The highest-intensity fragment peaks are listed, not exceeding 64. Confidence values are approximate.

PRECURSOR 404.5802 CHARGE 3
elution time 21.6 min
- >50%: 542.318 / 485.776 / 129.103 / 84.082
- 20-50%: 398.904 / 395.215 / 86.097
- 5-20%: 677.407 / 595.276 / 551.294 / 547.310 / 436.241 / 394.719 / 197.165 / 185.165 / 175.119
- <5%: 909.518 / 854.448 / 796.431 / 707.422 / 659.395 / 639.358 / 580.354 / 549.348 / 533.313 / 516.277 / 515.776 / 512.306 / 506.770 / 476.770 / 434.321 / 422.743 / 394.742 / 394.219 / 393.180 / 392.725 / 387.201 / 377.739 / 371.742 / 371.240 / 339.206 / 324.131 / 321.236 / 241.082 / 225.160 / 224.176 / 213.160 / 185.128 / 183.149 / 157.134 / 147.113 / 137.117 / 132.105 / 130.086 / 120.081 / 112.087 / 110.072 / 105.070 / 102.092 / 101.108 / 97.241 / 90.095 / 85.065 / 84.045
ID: KIVSQIRPDR
ID confidence: 99%
Modifications: none
Formula: C52H94N18O15
Precursor error: +3.4 ppm
Intensity explained: 66%
Neutral mass: 1210.719 Da
Order taken from the database: Q5-R7, P8-D9
Fragment matches: immonium Q-17 = 84.045, immonium K-17 = 84.082, immonium L/I = 86.097, a1 = 101.108, immonium R-17 = 112.087, y1 = 175.119, internal IV-28 = 185.165, internal IV = 213.160, b2-18 = 224.176, b2-17 = 225.160, y3 = 387.201, y6^2+ = 392.725, p-17^3+ = 398.904, y7^2+ = 436.241, y8-18^2+ = 476.770, y8^2+ = 485.776, y9-18^2+ = 533.313, y9^2+ = 542.318, y5-17 = 639.358, y7-17 = 854.448

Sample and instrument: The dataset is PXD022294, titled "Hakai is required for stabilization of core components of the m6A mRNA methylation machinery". This sample is of Drosophila melanogaster origin. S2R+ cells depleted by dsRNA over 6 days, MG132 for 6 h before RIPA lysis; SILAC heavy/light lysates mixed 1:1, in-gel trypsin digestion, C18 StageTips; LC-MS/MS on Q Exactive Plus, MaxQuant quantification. Digestion enzyme: trypsin. Instrument: Q Exactive Plus, HCD.